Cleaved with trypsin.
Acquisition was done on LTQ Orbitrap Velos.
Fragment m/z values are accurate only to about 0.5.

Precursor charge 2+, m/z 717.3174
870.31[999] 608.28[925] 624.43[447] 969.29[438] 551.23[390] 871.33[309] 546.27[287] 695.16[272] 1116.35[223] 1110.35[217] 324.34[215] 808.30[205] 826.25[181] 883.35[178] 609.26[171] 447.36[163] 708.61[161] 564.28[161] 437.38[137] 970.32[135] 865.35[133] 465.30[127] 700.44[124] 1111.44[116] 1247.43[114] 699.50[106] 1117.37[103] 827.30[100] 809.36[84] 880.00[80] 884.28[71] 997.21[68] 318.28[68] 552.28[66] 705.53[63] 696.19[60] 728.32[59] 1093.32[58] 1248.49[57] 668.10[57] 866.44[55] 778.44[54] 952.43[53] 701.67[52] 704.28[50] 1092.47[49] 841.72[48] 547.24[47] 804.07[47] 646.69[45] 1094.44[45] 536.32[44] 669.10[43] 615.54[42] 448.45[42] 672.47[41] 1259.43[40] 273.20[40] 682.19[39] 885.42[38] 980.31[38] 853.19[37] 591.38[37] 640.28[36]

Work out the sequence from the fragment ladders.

The neutral mass of the precursor (m/z 717.3174, 2+) is 1432.620 Da.

Start at 19.018 (water plus a proton) and follow the y series from the C-terminus:
y2 324.34: +305.32 = a mass that would fit C(+45.99) + R
y4 551.23: +226.89 = a mass that would fit A + R, or K/Q + V, or L/I + N
y5 608.28: +57.05 = G
y ion 870.31: +262.03 = residues left unassigned
y ion 969.29: +98.98 = V
y ion 1116.35: +147.06 = F
y ion 1247.43: +131.08 = M
The whole peptide (MH+) lies 186.20 above the last y ion, matching a mass that would fit W, or A + D, or E + G, or S + V

b series, N-terminal end first, starting from the mass of a proton (1.007):
b ion 318.28: +317.27 = a mass that would fit M + W
b ion 465.30: +147.02 = F
b ion 564.28: +98.98 = V
b ion 826.25: +261.97 = residues left unassigned
b ion 883.35: +57.10 = G
b ion 997.21: +113.86 = N
b ion 1110.35: +113.14 = L/I
b ion 1259.43: +149.08 = C(+45.99)
Subtract the last b ion from the whole peptide (MH+, less water): 156.19 = R

These singly charged ions give only part of the sequence: [gap 186.20]MFV[gap 261.97]GNLC[+45.9877]R. Mass does not tell L from I, so L stands for either.

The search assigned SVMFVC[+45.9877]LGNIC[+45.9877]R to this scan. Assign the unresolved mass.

SV weighs 186.100, for the gap of 186.20.
C[+45.9877]L weighs 262.081, for the gap of 261.97.
Its calculated mass is 1432.616 Da, and the precursor gives 1432.620.

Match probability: 99%
Peak annotations: 318.28 [b(3)], 324.34 [y(2)], 437.38 [y(3) or a(4)], 447.36 [b(4)-H2O], 448.45 [b(4)-H2O 13C], 465.30 [b(4)], 536.32 [a(5)], 546.27 [b(5)-H2O], 547.24 [b(5)-H2O 13C], 551.23 [y(4)], 552.28 [y(4) 13C], 564.28 [b(5)], 608.28 [y(5)], 609.26 [y(5) 13C], 624.43 [y(10)^2], 695.16 [b(6)-H2O], 696.19 [b(6)-H2O 13C], 704.28 [y(6)-NH3], 708.61 [prec-H2O^2], 808.30 [b(7)-H2O], 809.36 [b(7)-H2O 13C], 826.25 [b(7)], 827.30 [b(7) 13C], 853.19 [y(7)-NH3], 865.35 [b(8)-H2O], 866.44 [b(8)-H2O 13C], 870.31 [y(7)], 871.33 [y(7) 13C], 883.35 [b(8)], 884.28 [b(8) 13C], 952.43 [y(8)-NH3], 969.29 [y(8)], 970.32 [y(8) 13C], 980.31 [b(9)-NH3], 997.21 [b(9)], 1092.47 [b(10)-H2O], 1093.32 [b(10)-NH3], 1094.44 [b(10)-NH3 13C], 1110.35 [b(10)], 1111.44 [b(10) 13C], 1116.35 [y(9)], 1117.37 [y(9) 13C], 1247.43 [y(10)], 1248.49 [y(10) 13C], 1259.43 [b(11)]